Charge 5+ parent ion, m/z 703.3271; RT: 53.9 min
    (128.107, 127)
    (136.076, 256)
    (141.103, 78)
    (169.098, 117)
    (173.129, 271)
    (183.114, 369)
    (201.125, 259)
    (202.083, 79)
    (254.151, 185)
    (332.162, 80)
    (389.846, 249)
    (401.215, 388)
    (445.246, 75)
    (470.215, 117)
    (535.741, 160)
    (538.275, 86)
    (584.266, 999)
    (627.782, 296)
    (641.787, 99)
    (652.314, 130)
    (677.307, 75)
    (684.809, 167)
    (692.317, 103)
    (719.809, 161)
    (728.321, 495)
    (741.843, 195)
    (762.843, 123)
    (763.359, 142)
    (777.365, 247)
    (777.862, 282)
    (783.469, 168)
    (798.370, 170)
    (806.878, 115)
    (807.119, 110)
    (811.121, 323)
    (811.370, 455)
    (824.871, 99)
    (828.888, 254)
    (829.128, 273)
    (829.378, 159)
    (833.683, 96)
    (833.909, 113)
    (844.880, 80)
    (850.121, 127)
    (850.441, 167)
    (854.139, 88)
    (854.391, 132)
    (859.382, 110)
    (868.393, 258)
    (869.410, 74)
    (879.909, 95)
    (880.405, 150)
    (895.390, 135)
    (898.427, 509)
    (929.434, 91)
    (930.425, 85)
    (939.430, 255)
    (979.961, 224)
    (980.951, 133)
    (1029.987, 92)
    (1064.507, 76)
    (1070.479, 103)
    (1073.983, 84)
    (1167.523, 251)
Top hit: VTAPAYLISVAENDAIEYVSNSPMASENHPER, carrying a calcium ion in place of two protons (+37.947 Da) at an undetermined site, 40%
Observed mass: 3511.599 Da
Peak annotations: 584.266 y10++, 728.321 y13++, 401.215 y3+, 183.114 b2-H2O+, 627.782 y11++, 777.862 y14++, 173.129 a2+, 201.125 b2+, 868.393 y7+, 136.076 immonium Y, 939.430 y8+, 1167.523 y10+, 389.846 y10+++, 254.151 b3-H2O+, 684.809 y12++, 719.809 y13-NH3++, 535.741 y9++, 763.359 y6-H2O+, 895.390 y24+++, 652.314 y5+, 470.215 y8++, 169.098 int. AP, 859.382 y15++, 1070.479 y9+, 538.275 y4+, 332.162 int. PAY, 202.083 int. SN, 141.103 int. AP-CO, 445.246 int. PAYL

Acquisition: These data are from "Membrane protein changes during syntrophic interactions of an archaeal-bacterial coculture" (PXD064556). The study's record names Nitratidesulfovibrio vulgaris str. Hildenborough and Methanococcus maripaludis S2. The sample: treatment: monoculture; material: whole cells; medium: CCMA medium, anaerobic, 37 °C; time: stationary phase. The digest was prepared with trypsin. The mass spectrometer used was Orbitrap Exploris 480, with HCD as the fragmentation method.